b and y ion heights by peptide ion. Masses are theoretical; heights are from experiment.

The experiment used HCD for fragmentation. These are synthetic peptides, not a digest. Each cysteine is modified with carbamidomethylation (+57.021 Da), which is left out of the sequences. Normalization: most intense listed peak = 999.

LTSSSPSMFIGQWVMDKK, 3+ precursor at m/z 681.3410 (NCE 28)
  147.113 : 104 [y_1]
  215.139 : 389 [b_2]
  275.208 : 134 [y_2]
  390.235 : 46 [y_3]
  476.235 : 13 [b_5]
  496.255 : 18 [y_8 2+]
  521.275 : 103 [y_4]
  620.344 : 59 [y_5]
  626.331 : 12 [y_10 2+]
  691.852 : 19 [y_11 2+]
  735.368 : 23 [y_12 2+]
  783.894 : 642 [y_13 2+]
  806.423 : 64 [y_6]
  827.410 : 215 [y_14 2+]
  870.926 : 174 [y_15 2+]
  914.442 : 999 [y_16 2+]
  934.482 : 41 [y_7]
  964.966 : 376 [y_17 2+]
  991.503 : 264 [y_8]
  1104.587 : 112 [y_9]
  1251.655 : 94 [y_10]
  1382.696 : 19 [y_11]
  1469.728 : 17 [y_12]

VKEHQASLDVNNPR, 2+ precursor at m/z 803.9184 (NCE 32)
  272.172 : 217 [y_2]
  386.215 : 151 [y_3]
  494.272 : 281 [b_4]
  599.326 : 772 [y_5]
  622.331 : 245 [b_5]
  625.815 : 880 [y_11 2+]
  690.337 : 277 [y_12 2+]
  693.368 : 149 [b_6]
  714.353 : 314 [y_6]
  754.384 : 260 [y_13 2+]
  827.437 : 181 [y_7]
  914.469 : 723 [y_8]
  985.506 : 999 [y_9]
  1008.511 : 198 [b_9]
  1113.565 : 693 [y_10]
  1250.624 : 251 [y_11]
  1379.666 : 240 [y_12]

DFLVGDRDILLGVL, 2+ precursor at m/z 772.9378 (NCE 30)
  132.102 : 197 [y_1]
  231.170 : 195 [y_2]
  263.103 : 587 [b_2]
  288.192 : 73 [y_3]
  376.187 : 312 [b_3]
  401.276 : 56 [y_4]
  475.255 : 75 [b_4]
  572.803 : 84 [b_10 2+]
  918.432 : 223 [b_8]
  1013.599 : 60 [y_9]
  1031.516 : 521 [b_9]
  1070.620 : 331 [y_10]
  1144.600 : 771 [b_10]
  1169.689 : 156 [y_11]
  1257.684 : 416 [b_11]
  1314.705 : 999 [b_12]
  1413.774 : 79 [b_13]

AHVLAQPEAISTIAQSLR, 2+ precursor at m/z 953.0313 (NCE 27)
  175.119 : 43 [y_1]
  209.103 : 210 [b_2]
  308.172 : 411 [b_3]
  421.256 : 188 [b_4]
  492.293 : 278 [b_5]
  574.331 : 42 [y_5]
  620.352 : 609 [b_6]
  788.462 : 29 [y_7]
  846.447 : 32 [b_8]
  875.495 : 70 [y_8]
  917.513 : 91 [y_17 2+]
  988.579 : 29 [y_9]
  1030.568 : 23 [b_10]
  1059.616 : 29 [y_10]
  1188.658 : 22 [y_11]
  1285.711 : 999 [y_12]
  1413.770 : 267 [y_13]
  1484.807 : 220 [y_14]
  1597.891 : 200 [y_15]
  1696.959 : 81 [y_16]

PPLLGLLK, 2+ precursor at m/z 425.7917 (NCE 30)
  147.113 : 306 [y_1]
  195.113 : 32 [b_2]
  260.197 : 122 [y_2]
  308.197 : 66 [b_3]
  373.281 : 23 [y_3]
  377.265 : 724 [y_7 2+]
  421.281 : 68 [b_4]
  430.302 : 116 [y_4]
  478.302 : 113 [b_5]
  543.386 : 252 [y_5]
  591.386 : 327 [b_6]
  656.471 : 228 [y_6]
  704.471 : 126 [b_7]
  753.523 : 999 [y_7]

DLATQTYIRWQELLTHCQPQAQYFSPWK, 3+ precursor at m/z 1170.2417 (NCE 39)
  147.113 : 208 [y_1]
  229.118 : 822 [b_2]
  300.155 : 329 [b_3]
  333.192 : 705 [y_2]
  401.203 : 127 [b_4]
  430.245 : 999 [y_3]
  517.277 : 496 [y_4]
  630.309 : 95 [b_6]
  664.345 : 118 [y_5]
  827.409 : 127 [y_6]
  1026.504 : 137 [y_8]
  1062.558 : 188 [b_9]
  1065.526 : 94 [b_17 2+]
  1129.555 : 148 [b_18 2+]
  1242.110 : 112 [b_20 2+]
  1251.616 : 292 [y_10]
  1277.629 : 121 [b_21 2+]
  1341.658 : 124 [b_22 2+]
  1505.738 : 346 [b_12]
  1618.822 : 109 [b_13]
  1731.906 : 117 [b_14]